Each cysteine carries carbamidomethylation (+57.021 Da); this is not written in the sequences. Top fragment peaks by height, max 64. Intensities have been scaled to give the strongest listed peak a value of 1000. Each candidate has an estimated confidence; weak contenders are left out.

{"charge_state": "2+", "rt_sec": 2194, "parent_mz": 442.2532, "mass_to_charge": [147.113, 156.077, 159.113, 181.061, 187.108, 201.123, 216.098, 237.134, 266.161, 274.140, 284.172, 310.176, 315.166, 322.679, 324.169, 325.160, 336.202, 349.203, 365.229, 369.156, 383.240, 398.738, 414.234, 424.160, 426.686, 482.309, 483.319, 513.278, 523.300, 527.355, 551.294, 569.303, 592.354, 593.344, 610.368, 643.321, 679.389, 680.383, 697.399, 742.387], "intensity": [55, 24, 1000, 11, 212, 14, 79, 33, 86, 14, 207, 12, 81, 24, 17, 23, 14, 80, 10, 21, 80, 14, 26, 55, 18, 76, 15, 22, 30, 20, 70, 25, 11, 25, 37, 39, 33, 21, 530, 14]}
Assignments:
147.113: y1
284.172: y2
383.240: y3
482.309: y4
610.368: y5
697.399: y6
349.203: y6^2
398.738: y7^2
187.108: b2
274.140: b3
266.161: y2-18
365.229: y3-18
593.344: y5-17
679.389: y6-18
159.113: a2
216.098: int(SQ)
237.134: int(VH)
315.166: int(VSQ)
336.202: int(VVH)
414.234: int(VSQV)
First choice: SVSQVVHK [0.99]
Modifications: none
Theoretical neutral mass: 882.4923 Da
Precursor error: -0.5 ppm
Explained intensity: 85%
Backbone bonds with an ion: 7 of 7
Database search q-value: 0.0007
Neutral mass: 882.492 Da

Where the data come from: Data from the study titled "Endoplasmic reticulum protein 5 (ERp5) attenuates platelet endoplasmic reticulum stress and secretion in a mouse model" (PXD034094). The sample under study is from Mus musculus. The sample: genotype: wild type; material: platelet releasate; treatment: thrombin 0.5 U/ml; time: 5 min; sex: male. The proteins underwent trypsin digestion. Fragmentation: HCD; instrument: Q Exactive HF.